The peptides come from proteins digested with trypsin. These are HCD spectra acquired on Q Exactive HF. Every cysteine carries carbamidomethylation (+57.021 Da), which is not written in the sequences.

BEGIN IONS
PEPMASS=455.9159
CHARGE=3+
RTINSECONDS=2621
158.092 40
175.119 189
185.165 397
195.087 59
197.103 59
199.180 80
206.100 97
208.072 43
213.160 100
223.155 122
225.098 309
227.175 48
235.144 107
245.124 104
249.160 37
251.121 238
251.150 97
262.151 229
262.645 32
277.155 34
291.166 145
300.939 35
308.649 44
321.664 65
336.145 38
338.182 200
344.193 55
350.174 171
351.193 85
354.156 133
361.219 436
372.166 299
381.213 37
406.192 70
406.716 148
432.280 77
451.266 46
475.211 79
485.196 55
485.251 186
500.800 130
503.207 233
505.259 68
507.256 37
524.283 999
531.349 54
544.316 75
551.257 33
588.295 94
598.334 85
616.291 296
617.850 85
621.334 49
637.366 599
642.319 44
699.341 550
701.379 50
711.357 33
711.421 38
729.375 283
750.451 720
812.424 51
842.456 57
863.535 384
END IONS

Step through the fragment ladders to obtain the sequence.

In neutral form, the 3+ precursor at m/z 455.9159 has a mass of 1364.726 Da.

y ions: C-terminus first, starting mass water plus a proton (19.018):
y1 175.119: +156.101 = R
y2 262.151: +87.032 = S
y3 361.219: +99.068 = V
y4 524.283: +163.064 = Y
y5 637.366: +113.083 = L/I
y6 750.451: +113.085 = L/I
y7 863.535: +113.084 = L/I
From the final y ion to the whole peptide (MH+): 502.20 = a gap (residues unknown)

b series, reading in from the N-terminus, initial value a proton (1.007):
b? 503.207: +502.200 = a gap (residues unknown)
b? 616.291: +113.084 = L/I
b? 729.375: +113.084 = L/I
b? 842.456: +113.081 = L/I

Partial sequence: [gap 502.200]LLLYVSR. Leu and Ile weigh the same, so both are written L.

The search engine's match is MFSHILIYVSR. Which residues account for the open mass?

MFSH weighs 502.200, for the gap of 502.200.
Peptide mass: 1364.727 Da (calculated).

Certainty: 99%
What each peak is: 175.119 is y1; 262.151 is y2; 361.219 is y3; 524.283 is y4; 262.645 is y4²⁺; 637.366 is y5; 750.451 is y6; 863.535 is y7; 500.800 is y8²⁺; 544.316 is y9²⁺; 617.850 is y10²⁺; 503.207 is b4; 616.291 is b5; 308.649 is b5²⁺; 729.375 is b6; 842.456 is b7; 158.092 is y1-NH3; 245.124 is y2-NH3; 344.193 is y3-NH3; 507.256 is y4-NH3; 485.196 is b4-H2O; 251.121 is a2; 475.211 is a4; 588.295 is a5; 701.379 is a6; 197.103 is internal-SH-CO; 199.180 is internal-IL-CO; 223.155 is internal-HI-CO; 225.098 is internal-SH; 227.175 is internal-IL; 249.160 is internal-IY-CO; 251.150 is internal-HI; 277.155 is internal-IY; 338.182 is internal-SHI; 354.156 is internal-FSH-H2O; 372.166 is internal-FSH; 451.266 is internal-SHIL; 485.251 is internal-FSHI